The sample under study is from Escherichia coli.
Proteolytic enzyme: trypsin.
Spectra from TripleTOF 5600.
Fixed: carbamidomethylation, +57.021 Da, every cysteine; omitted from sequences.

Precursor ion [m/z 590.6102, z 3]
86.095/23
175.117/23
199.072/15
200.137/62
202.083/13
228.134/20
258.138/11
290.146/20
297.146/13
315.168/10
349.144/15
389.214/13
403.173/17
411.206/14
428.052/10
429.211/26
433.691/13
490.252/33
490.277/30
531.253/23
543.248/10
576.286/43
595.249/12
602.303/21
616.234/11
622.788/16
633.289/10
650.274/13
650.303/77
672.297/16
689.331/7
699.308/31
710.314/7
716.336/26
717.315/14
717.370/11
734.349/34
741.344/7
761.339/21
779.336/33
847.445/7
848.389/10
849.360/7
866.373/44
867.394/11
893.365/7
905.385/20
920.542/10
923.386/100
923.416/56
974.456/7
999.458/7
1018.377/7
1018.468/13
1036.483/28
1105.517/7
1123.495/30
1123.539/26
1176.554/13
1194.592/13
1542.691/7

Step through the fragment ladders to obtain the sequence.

A precursor at m/z 590.6102 with charge 3+ means a neutral mass of 1768.809 Da.

y fragments, read from the C-terminus, starting with one water and one proton (19.018):
y1 175.117: +156.099 = R
y2 290.146: +115.029 = D
y3 389.214: +99.068 = V
y5 650.303: +261.089 = possibly C(+57.02) + T, or M(+15.99) + N
y6 779.336: +129.033 = E
y7 866.373: +87.037 = S
y8 923.386: +57.013 = G
y9 1036.483: +113.097 = L/I
y? 1542.691: +506.208 = a gap that this step does not resolve
Last y -> MH+ (whole peptide): 227.13 = possibly A + R, or L/I + N, or Q + V

From the N-terminus, the b series, with one proton (1.007) as its origin:
b2 228.134: +227.127 = possibly A + R, or L/I + N, or Q + V
b3 315.168: +87.034 = S
b4 429.211: +114.043 = N
b5 576.286: +147.075 = F
b7 734.349: +158.063 = possibly A + S, or G + T
b8 847.445: +113.096 = L/I

What the steps support is <gap 227.127>SNF<gap 158.063>LGSE<gap 261.089>VDR; they leave the rest open. Any L could be I.

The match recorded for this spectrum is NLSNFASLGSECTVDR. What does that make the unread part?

The gap of 227.127 is NL, calculated 227.127.
The gap of 158.063 is AS, calculated 158.069.
The gap of 261.089 is C(cam)T, calculated 261.078.
Total: 1768.805 Da calculated, 1768.809 Da from the precursor.

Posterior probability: 0.99
Fragment assignments: 175.12 = y1; 290.15 = y2; 389.21 = y3; 650.30 = y5; 779.34 = y6; 866.37 = y7; 433.69 = y7++; 923.39 = y8; 1036.48 = y9; 1123.50 = y10; 1542.69 = y14; 228.13 = b2; 315.17 = b3; 429.21 = b4; 576.29 = b5; 734.35 = b7; 847.45 = b8; 761.34 = y6-H2O; 905.39 = y8-H2O; 1018.47 = y9-H2O; 1176.55 = y11-H2O; 411.21 = b4-H2O; 716.34 = b7-H2O; 717.32 = b7-NH3; 974.46 = b10-NH3; 200.14 = a2; 202.08 = int. SN; 86.10 = L/I immonium